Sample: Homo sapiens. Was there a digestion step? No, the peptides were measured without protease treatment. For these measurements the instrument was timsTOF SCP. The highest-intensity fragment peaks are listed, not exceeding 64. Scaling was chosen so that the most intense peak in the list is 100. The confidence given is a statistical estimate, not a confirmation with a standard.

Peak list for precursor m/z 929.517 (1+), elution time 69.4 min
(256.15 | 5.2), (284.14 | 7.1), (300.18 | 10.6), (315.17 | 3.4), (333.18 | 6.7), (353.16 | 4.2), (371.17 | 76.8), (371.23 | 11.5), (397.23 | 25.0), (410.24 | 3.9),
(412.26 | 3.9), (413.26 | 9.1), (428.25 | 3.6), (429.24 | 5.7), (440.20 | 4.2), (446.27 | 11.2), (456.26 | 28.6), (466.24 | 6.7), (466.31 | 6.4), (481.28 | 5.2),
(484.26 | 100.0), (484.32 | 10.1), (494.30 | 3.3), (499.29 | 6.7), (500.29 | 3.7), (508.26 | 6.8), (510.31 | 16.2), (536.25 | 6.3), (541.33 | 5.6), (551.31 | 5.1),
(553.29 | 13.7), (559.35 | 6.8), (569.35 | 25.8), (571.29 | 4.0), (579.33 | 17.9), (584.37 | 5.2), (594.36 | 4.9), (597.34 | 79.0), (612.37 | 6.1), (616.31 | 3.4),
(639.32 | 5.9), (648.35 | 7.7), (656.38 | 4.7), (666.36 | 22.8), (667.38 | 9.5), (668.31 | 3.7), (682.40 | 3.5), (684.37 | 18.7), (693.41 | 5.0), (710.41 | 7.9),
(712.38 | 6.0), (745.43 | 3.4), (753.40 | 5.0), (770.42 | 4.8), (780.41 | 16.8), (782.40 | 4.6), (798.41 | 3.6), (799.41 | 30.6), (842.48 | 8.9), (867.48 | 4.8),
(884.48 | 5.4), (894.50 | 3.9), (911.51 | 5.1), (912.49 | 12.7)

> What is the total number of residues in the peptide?
8 amino acid residues.

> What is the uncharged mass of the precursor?
A neutral mass of 928.510 Da follows from (m/z − 1.00728) × 1.

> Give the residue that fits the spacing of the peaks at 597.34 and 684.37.
Gap of 87.03 observed, consistent with residue mass 87.03 for serine (S).

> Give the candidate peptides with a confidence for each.
SPWLLSNL (prob. 99%)

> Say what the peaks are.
{"int PW-28": 256.15, "int PW": 284.14, "y3-18": 315.17, "y3": 333.18, "b3": 371.17, "int PWL": 397.23, "int WLL": 413.26, "y4-18": 428.25, "y4-17": 429.24, "y4": 446.27, "a4": 456.26, "b4-18": 466.24, "b4": 484.26, "int WLLS": 500.29, "int PWLL": 510.31, "y5-18": 541.33, "y5": 559.35, "a5": 569.35, "b5-18": 579.33, "b5": 597.34, "a6": 656.38, "b6-18": 666.36, "b6": 684.37, "y6": 745.43, "a7": 770.42, "b7-18": 780.41, "b7": 798.41, "y7": 842.48, "parent-18": 911.51, "parent-17": 912.49}

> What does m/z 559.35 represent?
m/z 559.35 represents y5, namely the last 5 residues (LLSNL), charge 1+.

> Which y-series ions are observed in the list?
y3, y4, y5, y6 and y7.

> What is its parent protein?
C-Jun-amino-terminal kinase-interacting protein 2 (MAPK8IP2, Q13387), residues 347 to 354.